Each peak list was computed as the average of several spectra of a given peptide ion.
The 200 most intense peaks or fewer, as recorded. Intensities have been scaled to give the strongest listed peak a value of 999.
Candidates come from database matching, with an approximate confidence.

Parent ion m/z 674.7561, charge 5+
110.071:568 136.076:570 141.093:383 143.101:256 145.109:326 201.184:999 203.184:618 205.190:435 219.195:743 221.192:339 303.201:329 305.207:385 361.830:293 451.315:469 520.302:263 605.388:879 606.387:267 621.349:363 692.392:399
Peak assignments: 451.315 y1 +K(+304.21) | 605.388 y3 +PG | 303.201 y3 2+ | 520.302 b3 +(+304.21)-GTG | 621.349 b4 +T | 692.392 b5 +A | 305.207 whole tag | 606.387 y3 13C
Hits:
- (+304.21)-GTGTANQC(+57.02)PTIDGGSETFSFK(+304.21)PGK(+304.21) (confidence 0.60)

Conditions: Sampled organism(s): Arabidopsis thaliana. Precursors were fragmented using HCD.